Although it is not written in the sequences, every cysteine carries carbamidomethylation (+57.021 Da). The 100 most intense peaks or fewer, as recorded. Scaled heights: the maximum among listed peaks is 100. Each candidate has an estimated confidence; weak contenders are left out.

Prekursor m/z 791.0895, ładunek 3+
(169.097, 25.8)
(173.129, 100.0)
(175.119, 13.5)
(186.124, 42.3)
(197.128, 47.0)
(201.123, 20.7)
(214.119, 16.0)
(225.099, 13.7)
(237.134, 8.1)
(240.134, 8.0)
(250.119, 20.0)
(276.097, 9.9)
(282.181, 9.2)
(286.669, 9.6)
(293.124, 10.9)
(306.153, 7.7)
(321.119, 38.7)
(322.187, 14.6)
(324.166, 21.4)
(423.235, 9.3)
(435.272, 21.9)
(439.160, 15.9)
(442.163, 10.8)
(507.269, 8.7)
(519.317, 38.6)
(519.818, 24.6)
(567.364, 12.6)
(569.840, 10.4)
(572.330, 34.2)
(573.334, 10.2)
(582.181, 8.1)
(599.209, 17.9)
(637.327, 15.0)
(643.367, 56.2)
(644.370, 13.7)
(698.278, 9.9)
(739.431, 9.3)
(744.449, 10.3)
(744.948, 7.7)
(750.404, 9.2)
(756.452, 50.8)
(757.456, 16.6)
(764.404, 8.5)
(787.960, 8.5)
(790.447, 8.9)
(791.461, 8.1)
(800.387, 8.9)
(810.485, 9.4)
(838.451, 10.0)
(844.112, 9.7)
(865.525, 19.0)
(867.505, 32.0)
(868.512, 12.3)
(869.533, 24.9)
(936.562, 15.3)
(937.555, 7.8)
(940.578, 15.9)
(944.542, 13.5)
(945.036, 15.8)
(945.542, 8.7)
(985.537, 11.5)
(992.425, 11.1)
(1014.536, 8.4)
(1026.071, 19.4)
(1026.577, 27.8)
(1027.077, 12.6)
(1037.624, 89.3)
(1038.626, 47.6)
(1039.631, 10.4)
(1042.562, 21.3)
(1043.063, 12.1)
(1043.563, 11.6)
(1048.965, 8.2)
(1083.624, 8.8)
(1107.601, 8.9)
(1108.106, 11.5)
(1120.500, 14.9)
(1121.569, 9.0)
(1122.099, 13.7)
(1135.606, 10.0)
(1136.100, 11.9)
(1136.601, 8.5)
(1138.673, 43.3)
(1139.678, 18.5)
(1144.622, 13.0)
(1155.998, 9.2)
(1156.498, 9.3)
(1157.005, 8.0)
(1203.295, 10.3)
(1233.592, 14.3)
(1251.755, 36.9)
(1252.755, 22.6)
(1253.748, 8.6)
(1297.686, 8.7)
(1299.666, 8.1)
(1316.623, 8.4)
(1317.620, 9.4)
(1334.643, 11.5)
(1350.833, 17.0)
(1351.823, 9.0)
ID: [+43.0058]-NYYDVVSHVITPAIIAHFIR (80%); else something else (20%)
Precursor neutral mass: 2370.247 Da
Annotated peaks: 169.10 PA internal | 175.12 y1 | 225.10 SH internal | 237.13 HV internal | 282.18 PAI internal | 286.67 y4++ | 293.12 a2 | 321.12 b2 | 322.19 y5++ | 324.17 VSH internal | 423.24 VVSH internal | 435.27 y3 | 442.16 YYD internal | 519.32 y9++ | 519.82 y9++ 13C | 569.84 y10++ | 572.33 y4 | 573.33 y4 13C | 582.18 b4-NH3 | 599.21 b4 | 643.37 y5 | 644.37 y5 13C | 698.28 b5 | 739.43 y6-NH3 | 744.45 y13++ | 744.95 y13++ 13C | 756.45 y6 | 757.46 y6 13C | 787.96 y14++ | 869.53 y7 | 940.58 y8 | 944.54 y17++ | 945.04 y17++ 13C | 945.54 y17++ 13C2 | 1026.07 y18++ | 1026.58 y18++ 13C | 1027.08 y18++ 13C2 | 1037.62 y9 | 1038.63 y9 13C | 1039.63 y9 13C2 | 1107.60 y19++ | 1108.11 y19++ 13C | 1120.50 b9 | 1138.67 y10 | 1139.68 y10 13C | 1233.59 b10 | 1251.76 y11 | 1252.76 y11 13C | 1253.75 y11 13C2 | 1316.62 b11-H2O | 1317.62 b11-NH3 | 1334.64 b11 | 1350.83 y12

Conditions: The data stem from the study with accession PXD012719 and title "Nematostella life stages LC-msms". The biological source of the sample is Nematostella vectensis. Proteolysis was carried out with trypsin. Spectra were acquired by HCD fragmentation; the instrument was Q Exactive.